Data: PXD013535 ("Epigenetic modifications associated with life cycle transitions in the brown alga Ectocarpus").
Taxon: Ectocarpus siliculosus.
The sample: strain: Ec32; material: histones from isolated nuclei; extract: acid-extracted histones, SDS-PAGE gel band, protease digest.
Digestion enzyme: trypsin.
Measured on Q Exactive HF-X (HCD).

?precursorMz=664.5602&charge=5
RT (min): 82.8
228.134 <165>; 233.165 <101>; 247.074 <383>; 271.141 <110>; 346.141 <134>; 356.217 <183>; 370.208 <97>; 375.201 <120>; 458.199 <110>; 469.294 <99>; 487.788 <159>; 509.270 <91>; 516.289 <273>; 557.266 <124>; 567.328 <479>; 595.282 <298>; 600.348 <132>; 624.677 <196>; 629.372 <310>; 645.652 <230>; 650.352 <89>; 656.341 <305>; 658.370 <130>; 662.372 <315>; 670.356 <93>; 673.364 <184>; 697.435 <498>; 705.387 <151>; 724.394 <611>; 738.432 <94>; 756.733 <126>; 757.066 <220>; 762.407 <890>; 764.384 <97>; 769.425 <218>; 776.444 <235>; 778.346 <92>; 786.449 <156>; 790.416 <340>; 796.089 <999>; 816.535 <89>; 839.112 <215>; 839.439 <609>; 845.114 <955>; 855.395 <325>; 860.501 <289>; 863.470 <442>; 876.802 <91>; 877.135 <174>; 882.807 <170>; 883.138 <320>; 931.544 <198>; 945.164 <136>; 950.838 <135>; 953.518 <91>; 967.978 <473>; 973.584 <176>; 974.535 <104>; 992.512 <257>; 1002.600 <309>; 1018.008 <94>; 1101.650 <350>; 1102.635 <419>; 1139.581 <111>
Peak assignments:
487.788,y9^2
567.328,y15^3
624.677,y17^3 +GD
662.372,y18^3 +L
705.387,y19^3 +E
724.394,y20^3 +G
762.407,y21^3 +N
796.089,y22^3 +T
845.114,y23^3 +F
882.807,y24^3 +I
950.838,y26^3 +GF
370.208,b4
673.364,b7 +VGF
786.449,b8 +I
509.270,b6-17
656.341,b7-17
769.425,b8-17
271.141,int VGN
883.138,y24^3 isotope
Peptide matches:
* VVGNVGFIFTNGELGDIRDVIEAHRVPAPAR, 90%
Chemical formula: C148H236N44O43 | Calculated monoisotopic mass: 3317.7633 Da | Precursor error: +0.4 ppm | Explained intensity: 40% | Bonds covered: 12 of 30 | Protein: 60S acidic ribosomal protein P0 (Esi_0052_0041, D8LP25) | Taxon: Ectocarpus siliculosus | Precursor neutral mass: 3317.765 Da | Residues whose order the peaks leave open: V1-N4, G6-F7, G15-D16, I17-E22, A23-R31
Likely also present: THNLEPYFESFINNLR, charge 3, m/z 665.33; its peaks: y4 516.289, b5 595.282, y5 629.372, y6 776.444, b7 855.395, y7 863.470, y8 992.512, y9 1139.581